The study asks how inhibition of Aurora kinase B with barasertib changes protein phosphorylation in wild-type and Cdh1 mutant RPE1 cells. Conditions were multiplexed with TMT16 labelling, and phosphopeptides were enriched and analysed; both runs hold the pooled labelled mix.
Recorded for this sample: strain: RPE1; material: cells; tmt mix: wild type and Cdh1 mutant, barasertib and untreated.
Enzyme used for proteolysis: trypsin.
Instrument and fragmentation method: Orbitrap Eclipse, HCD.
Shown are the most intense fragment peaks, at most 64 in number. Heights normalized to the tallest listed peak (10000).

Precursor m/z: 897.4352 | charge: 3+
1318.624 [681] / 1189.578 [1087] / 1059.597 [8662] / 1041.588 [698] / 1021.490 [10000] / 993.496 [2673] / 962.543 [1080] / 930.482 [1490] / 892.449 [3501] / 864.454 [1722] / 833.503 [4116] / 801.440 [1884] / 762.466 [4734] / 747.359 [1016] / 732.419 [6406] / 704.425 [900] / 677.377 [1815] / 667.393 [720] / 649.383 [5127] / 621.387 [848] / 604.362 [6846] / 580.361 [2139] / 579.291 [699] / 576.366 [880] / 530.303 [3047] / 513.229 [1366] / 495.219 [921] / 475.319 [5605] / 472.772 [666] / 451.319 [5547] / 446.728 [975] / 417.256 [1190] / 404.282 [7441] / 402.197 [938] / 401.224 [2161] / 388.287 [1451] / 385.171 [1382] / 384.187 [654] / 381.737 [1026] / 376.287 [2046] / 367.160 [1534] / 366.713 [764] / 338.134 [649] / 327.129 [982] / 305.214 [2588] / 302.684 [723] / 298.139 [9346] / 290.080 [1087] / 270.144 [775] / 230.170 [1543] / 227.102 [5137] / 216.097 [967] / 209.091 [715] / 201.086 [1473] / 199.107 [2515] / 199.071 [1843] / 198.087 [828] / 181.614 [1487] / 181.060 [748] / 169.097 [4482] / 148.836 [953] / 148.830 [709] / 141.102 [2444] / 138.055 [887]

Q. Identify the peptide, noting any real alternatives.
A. (tmtpro)-VAEQC(cam)EPAESQPEALS(ph)EK(tmtpro)
Confidence: confident

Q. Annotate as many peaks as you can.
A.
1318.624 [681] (b9) / 1189.578 [1087] (b8) / 1059.597 [8662] (y7-H3PO4) / 1041.588 [698] (none) / 1021.490 [10000] (b6) / 993.496 [2673] (a6) / 962.543 [1080] (y6-H3PO4) / 930.482 [1490] (none) / 892.449 [3501] (b5) / 864.454 [1722] (a5) / 833.503 [4116] (y5-H3PO4) / 801.440 [1884] (none) / 762.466 [4734] (y4-H3PO4) / 747.359 [1016] (y3) / 732.419 [6406] (b4) / 704.425 [900] (a4) / 677.377 [1815] (none) / 667.393 [720] (none) / 649.383 [5127] (y3-H3PO4) / 621.387 [848] (none) / 604.362 [6846] (b3) / 580.361 [2139] (y2) / 579.291 [699] (y7²⁺) / 576.366 [880] (a3) / 530.303 [3047] (y7-H3PO4²⁺) / 513.229 [1366] (int. PAESQ) / 495.219 [921] (none) / 475.319 [5605] (b2) / 472.772 [666] (none) / 451.319 [5547] (y1) / 446.728 [975] (none) / 417.256 [1190] (y5-H3PO4²⁺) / 404.282 [7441] (b1) / 402.197 [938] (none) / 401.224 [2161] (none) / 388.287 [1451] (none) / 385.171 [1382] (int. PAES) / 384.187 [654] (none) / 381.737 [1026] (y4-H3PO4²⁺) / 376.287 [2046] (a1) / 367.160 [1534] (none) / 366.713 [764] (none) / 338.134 [649] (none) / 327.129 [982] (none) / 305.214 [2588] (tag ion) / 302.684 [723] (none) / 298.139 [9346] (int. EPA) / 290.080 [1087] (int. C(cam)E) / 270.144 [775] (none) / 230.170 [1543] (none) / 227.102 [5137] (int. EP) / 216.097 [967] (int. SQ) / 209.091 [715] (int. EP-H2O) / 201.086 [1473] (int. AE) / 199.107 [2515] (int. EP-CO) / 199.071 [1843] (none) / 198.087 [828] (int. SQ-H2O) / 181.614 [1487] (none) / 181.060 [748] (none) / 169.097 [4482] (int. PA) / 148.836 [953] (none) / 148.830 [709] (none) / 141.102 [2444] (int. PA-CO) / 138.055 [887] (none)